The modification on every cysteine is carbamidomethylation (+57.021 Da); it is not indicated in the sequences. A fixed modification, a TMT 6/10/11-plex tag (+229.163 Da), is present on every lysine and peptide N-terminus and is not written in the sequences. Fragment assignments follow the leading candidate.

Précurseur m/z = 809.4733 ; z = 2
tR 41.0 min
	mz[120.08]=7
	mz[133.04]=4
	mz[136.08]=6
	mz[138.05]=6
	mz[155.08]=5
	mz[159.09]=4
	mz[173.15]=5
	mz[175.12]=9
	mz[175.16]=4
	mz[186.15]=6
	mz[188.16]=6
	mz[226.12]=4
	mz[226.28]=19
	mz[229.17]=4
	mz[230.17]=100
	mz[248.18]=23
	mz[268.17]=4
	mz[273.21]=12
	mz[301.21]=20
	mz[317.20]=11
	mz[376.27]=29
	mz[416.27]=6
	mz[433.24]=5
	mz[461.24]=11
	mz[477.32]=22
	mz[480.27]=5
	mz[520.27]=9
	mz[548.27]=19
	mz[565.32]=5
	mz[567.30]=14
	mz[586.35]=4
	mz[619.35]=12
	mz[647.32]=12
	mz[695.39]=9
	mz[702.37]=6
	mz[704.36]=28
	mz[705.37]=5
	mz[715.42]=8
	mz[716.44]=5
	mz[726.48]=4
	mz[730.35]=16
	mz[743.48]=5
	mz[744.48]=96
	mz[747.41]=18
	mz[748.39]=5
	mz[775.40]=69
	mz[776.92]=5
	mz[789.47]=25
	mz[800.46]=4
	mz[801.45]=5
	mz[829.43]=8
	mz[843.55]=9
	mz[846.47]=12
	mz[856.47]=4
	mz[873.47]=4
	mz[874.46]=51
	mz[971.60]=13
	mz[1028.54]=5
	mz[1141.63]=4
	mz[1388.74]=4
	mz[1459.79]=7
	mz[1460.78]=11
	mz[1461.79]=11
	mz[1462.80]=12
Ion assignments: 133.04 = imm. C(cam); 155.08 = int(PG); 230.17 = intact tag; 268.17 = int(AVP); 273.21 = a1; 301.21 = b1; 376.27 = y1; 433.24 = a2; 461.24 = b2; 477.32 = y2; 520.27 = a3; 548.27 = b3; 704.36 = b5; 726.48 = y5-H2O; 744.48 = y5; 775.40 = b6; 800.46 = precursor-H2O 2+; 843.55 = y6; 846.47 = a7; 856.47 = b7-H2O; 874.46 = b7; 971.60 = y8; 1028.54 = b9; 1141.63 = b10
Proposed peptide: ACSVGAVPGITK (prob. 0.99)
Modified residues: only the fixed ones
Chemical formula: C65[13C]8H126N16[15N]2O20S
Theoretical neutral mass: 1616.9326 Da
Matched intensity: 61%
Cleavages seen: 10 of 11
Observed mass: 1616.932 Da

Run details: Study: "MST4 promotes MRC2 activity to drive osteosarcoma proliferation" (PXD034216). Origin (species): Homo sapiens. Sample details: strain: SaOS-2; material: osteosarcoma cells; tmt mix: MST4 overexpression and empty vector control, three replicates each. Enzymatic digestion was performed using trypsin. Fragmentation was carried out by HCD, with Orbitrap Fusion as the instrument.